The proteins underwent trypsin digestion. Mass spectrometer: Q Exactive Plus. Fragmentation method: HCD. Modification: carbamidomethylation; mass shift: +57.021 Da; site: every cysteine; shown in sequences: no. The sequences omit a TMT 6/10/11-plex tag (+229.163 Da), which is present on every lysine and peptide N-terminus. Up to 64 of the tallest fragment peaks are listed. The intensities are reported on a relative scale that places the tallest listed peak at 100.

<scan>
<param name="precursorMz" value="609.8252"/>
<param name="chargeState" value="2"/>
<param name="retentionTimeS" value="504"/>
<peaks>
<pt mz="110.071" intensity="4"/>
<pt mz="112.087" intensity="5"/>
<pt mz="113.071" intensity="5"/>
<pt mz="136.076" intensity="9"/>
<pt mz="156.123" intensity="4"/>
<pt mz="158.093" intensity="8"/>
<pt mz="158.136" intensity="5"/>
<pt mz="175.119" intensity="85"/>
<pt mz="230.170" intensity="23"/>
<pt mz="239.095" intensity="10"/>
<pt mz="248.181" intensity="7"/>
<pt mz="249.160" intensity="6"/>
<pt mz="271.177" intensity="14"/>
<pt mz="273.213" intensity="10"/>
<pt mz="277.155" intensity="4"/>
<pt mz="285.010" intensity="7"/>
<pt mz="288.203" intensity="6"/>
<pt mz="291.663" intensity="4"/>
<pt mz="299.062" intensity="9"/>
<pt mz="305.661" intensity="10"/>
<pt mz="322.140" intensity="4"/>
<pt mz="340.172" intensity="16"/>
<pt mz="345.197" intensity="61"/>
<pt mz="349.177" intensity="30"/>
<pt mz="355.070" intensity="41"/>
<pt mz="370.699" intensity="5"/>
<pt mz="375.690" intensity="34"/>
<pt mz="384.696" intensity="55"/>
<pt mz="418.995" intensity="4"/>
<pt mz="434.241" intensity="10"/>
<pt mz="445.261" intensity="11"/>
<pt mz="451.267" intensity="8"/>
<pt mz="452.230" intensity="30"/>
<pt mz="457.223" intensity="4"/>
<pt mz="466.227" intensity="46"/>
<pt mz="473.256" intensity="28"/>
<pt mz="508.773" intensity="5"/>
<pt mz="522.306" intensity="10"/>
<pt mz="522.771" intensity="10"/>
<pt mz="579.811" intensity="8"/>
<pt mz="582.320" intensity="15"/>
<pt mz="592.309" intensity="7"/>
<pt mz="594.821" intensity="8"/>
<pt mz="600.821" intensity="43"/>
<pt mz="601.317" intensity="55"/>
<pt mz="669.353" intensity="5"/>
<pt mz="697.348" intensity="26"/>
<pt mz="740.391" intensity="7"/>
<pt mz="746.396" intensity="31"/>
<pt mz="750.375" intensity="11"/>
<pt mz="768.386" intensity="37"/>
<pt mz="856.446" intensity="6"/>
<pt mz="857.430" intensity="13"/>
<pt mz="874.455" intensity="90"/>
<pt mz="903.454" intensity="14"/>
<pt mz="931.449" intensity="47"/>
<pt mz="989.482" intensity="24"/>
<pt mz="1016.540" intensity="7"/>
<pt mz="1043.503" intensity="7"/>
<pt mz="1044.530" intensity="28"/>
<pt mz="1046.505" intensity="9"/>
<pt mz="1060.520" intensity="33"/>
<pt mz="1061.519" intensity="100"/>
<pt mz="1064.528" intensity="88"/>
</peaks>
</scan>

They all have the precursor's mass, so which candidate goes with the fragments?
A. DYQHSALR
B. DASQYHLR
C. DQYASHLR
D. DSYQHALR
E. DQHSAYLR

Choice E, DQHSAYLR. Totals of matched b and y ions: 8 for A, 8 for B, 10 for C, 8 for D and 16 for E.

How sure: very high, 99%
Annotation:
mz,ion
110.071,imm(H)
112.087,imm(R-NH3)
136.076,imm(Y)
158.093,y1-NH3
175.119,y1
230.170,tag ion
249.160,internal YL-CO
271.177,y2-NH3
277.155,internal YL
288.203,y2
322.140,internal SAY
340.172,b4-H2O^2
345.197,b1
349.177,b4^2
375.690,b5-H2O^2
384.696,b5^2
434.241,y3-NH3
445.261,a2
451.267,y3
457.223,b6-H2O^2
466.227,b6^2
473.256,b2
522.306,y4
522.771,b7^2
582.320,a3
592.309,b3-H2O
600.821,precursor-H2O^2
601.317,precursor-NH3^2
669.353,a4
697.348,b4
740.391,a5
746.396,y6
750.375,b5-H2O
768.386,b5
856.446,y7-H2O
857.430,y7-NH3
874.455,y7
903.454,a6
931.449,b6
1016.540,a7
1044.530,b7